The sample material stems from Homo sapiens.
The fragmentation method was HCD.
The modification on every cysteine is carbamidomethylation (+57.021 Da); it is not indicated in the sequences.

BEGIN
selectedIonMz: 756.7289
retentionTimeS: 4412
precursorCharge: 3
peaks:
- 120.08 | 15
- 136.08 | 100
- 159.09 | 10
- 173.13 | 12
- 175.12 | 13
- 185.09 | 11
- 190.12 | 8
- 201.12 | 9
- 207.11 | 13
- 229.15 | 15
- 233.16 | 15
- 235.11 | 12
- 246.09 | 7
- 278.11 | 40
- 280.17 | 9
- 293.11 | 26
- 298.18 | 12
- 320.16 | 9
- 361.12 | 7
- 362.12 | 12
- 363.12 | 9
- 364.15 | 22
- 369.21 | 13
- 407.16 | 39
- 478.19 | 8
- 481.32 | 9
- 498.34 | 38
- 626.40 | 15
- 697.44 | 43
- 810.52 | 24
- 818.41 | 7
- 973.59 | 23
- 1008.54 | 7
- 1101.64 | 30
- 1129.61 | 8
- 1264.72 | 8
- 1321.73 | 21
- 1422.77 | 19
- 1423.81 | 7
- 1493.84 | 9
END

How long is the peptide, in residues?
Residues: 21.

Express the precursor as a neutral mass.
Using (m/z − 1.00728) × 3, the mass is 2267.165 Da.

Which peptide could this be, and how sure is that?
[+43.0058]-AYEAPSLATGYGAYLAQPLLR (confidence 99%)

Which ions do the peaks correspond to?
Y immonium = 136.08 | y6 = 697.44 | b2 = 278.11 | b3 = 407.16 | y4 = 498.34 | y10 = 1101.64 | internal YE = 293.11 | y7 = 810.52 | y8 = 973.59 | internal YEA = 364.15 | y12 = 1321.73 | y13 = 1422.77 | y5 = 626.40 | y1 = 175.12 | internal AY-CO = 207.11 | internal APSL = 369.21 | internal PSL = 298.18 | internal AY = 235.11 | internal SL-CO = 173.13 | internal PS = 185.09 | internal PSL-H2O = 280.17 | internal SL = 201.12 | y4-NH3 = 481.32 | b4 = 478.19

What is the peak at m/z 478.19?
At m/z 478.19: b4, corresponding to the first 4 residues (AYEA), charge 1+.

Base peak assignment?
m/z 136.08 is identified as Y immonium, representing the immonium ion of tyrosine.

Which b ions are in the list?
b2, b3 and b4.